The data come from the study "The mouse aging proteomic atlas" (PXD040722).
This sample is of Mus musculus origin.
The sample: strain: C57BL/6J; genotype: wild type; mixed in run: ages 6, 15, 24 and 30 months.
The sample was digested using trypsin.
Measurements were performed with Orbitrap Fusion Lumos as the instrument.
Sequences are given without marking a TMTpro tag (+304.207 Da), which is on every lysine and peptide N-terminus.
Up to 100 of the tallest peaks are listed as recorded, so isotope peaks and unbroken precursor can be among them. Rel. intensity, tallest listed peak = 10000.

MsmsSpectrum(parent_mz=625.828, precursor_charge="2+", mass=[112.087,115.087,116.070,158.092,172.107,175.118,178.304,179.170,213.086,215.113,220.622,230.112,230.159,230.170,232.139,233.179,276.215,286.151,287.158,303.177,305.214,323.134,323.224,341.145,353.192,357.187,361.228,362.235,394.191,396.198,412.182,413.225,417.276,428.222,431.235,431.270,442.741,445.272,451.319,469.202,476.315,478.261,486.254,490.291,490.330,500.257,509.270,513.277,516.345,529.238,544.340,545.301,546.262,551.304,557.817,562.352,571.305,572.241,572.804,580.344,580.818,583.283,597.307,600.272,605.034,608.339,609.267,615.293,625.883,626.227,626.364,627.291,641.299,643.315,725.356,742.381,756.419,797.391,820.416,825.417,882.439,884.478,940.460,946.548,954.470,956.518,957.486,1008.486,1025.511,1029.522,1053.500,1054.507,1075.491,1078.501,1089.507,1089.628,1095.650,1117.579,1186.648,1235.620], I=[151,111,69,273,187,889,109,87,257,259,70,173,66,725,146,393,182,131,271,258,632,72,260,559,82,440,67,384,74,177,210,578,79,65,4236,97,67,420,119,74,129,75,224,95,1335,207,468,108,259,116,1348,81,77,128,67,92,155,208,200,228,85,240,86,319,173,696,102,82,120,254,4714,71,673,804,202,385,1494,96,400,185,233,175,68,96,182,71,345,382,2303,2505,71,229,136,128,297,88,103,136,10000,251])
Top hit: GM(+15.99)VPDQAGR
Estimated confidence: 0.99
Next best: n/a
Mods: oxidation on M2 | Monoisotopic mass: 1249.6410 Da | Share of listed intensity explained: 33% | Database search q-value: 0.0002 | Species: Mus musculus | Neutral mass: 1249.641 Da | Stretches of unproven order: none
Peaks accounted for:
175.118	y_1+
232.139	y_2+
303.177	y_3+
431.235	y_4+
546.262	y_5+
643.315	y_6+
742.381	y_7+
362.235	b_1+
509.270	b_2+
608.339	b_3+
820.416	b_5+
158.092	y_1-NH3+
215.113	y_2-NH3+
286.151	y_3-NH3+
413.225	y_4-H2O+
529.238	y_5-NH3+
725.356	y_7-NH3+
825.417	y_8-CH4SO+
445.272	b_2-CH4SO+
544.340	b_3-CH4SO+
756.419	b_5-CH4SO+
884.478	b_6-CH4SO+
580.344	a_3+
341.145	internal-PDQ
412.182	internal-PDQA
469.202	internal-PDQAG
112.087	imm R-NH3
305.214	whole tag